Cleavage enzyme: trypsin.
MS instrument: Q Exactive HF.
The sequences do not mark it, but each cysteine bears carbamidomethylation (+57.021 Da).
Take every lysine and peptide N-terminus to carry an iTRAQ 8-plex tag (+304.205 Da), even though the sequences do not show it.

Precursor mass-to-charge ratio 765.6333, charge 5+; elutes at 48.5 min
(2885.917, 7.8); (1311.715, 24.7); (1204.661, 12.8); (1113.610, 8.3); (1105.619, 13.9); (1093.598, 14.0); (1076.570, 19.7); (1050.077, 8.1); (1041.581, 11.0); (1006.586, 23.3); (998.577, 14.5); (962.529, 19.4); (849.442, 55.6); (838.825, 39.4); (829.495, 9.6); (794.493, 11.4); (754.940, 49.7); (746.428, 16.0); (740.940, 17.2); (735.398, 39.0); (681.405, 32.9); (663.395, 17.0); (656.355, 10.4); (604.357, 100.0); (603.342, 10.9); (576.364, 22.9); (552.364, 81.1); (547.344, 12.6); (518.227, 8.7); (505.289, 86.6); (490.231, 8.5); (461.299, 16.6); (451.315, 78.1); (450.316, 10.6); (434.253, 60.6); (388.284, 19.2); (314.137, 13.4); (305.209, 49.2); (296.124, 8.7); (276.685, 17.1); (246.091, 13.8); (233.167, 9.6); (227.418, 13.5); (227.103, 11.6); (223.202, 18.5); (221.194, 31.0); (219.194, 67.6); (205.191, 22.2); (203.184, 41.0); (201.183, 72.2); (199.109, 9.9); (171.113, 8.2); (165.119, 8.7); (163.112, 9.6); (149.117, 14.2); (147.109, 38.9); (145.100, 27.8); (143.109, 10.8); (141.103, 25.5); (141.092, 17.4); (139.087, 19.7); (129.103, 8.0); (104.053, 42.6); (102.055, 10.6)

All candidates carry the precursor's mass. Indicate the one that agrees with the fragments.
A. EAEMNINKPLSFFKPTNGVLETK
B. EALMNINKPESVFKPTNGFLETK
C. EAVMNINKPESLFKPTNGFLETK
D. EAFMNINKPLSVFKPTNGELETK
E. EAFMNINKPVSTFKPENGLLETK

C, which is EAVMNINKPESLFKPTNGFLETK. b and y ions matched in the spectrum: 7 for A, 10 for B, 16 for C, 7 for D and 8 for E.

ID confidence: very strong, 99%
Fragment ions: b_3 (604.357), b_2 (505.289), y_2 (552.364), y_1 (451.315), b_1 (434.253), b_5 (849.442), b_8^2 (754.940), cleaved tag (305.209), imm(M) (104.053), b_14^3 (838.825), b_4 (735.398), y_3 (681.405), internal-PESLFK (1006.586), a_3 (576.364), b_7 (1076.570), b_6 (962.529), y_2^2 (276.685), y_3-H2O (663.395), b_8-NH3^2 (746.428), y_6 (998.577), internal-MN (246.091), internal-NK (547.344), internal-PE (227.103), y_4 (794.493), b_13^2 (1041.581), imm(E) (102.055), internal-PT (199.109), internal-AV (171.113)